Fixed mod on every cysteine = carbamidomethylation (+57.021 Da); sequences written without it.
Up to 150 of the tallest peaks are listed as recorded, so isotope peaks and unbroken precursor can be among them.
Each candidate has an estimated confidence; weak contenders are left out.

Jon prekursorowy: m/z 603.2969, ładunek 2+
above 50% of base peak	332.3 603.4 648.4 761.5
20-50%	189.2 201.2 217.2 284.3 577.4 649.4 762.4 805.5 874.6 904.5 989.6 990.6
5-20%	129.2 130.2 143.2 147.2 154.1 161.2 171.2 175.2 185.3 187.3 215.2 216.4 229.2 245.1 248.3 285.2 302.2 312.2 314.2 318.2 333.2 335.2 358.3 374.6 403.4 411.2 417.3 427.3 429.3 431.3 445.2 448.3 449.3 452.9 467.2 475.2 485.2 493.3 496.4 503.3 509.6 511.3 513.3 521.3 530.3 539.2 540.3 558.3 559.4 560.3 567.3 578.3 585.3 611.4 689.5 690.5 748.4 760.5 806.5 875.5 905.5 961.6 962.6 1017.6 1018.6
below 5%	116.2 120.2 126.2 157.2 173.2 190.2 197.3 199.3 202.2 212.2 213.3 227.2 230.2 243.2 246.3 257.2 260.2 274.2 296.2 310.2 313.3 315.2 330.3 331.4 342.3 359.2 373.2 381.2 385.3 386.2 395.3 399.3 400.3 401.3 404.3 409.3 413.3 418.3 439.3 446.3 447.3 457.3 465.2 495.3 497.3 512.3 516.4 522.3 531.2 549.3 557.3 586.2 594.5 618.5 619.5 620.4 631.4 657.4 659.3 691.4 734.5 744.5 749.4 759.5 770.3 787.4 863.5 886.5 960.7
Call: SEDILAELCR
ID confidence: almost certain
Modifications: only the fixed ones; Chemical formula: C49H84N14O19S; Calculated mass: 1204.5758 Da; Matched intensity: 45%; Cleavages seen: 8 of 9; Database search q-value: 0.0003; Organism: Trypanosoma brucei; Neutral mass: 1204.579 Da; Residues the ladder does not order: S1-E2
Ions assigned: 175.2: y1 | 189.2: a2 | 217.2: b2 | 314.2: b3-H2O | 318.2: y2-NH3 | 332.3: b3 | 335.2: y2 | 417.3: a4 | 427.3: b4-H2O | 431.3: y3-NH3 | 445.2: b4 | 446.3: b4 iso1 | 448.3: y3 | 449.3: y3 iso1 | 558.3: b5 | 577.4: y4 | 578.3: y4 iso1 | 611.4: b6-H2O | 631.4: y5-NH3 | 648.4: y5 | 649.4: y5 iso1 | 744.5: y6-NH3 | 761.5: y6 | 762.4: y6 iso1 | 874.6: y7 | 875.5: y7 iso1 | 989.6: y8 | 990.6: y8 iso1

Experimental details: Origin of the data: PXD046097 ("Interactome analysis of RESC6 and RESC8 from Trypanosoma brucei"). The material is from Trypanosoma brucei. Experimental condition: strain: procyclic form 29-13; material: mitochondrial extract; extract: streptavidin pulldown of biotinylated proteins; genotype: RESC6-TurboID, RESC14 RNAi. The proteins had been digested by trypsin. Fragmentation: HCD; instrument: Orbitrap Fusion Lumos. Fragment masses are of low resolution, good to about 0.5 m/z.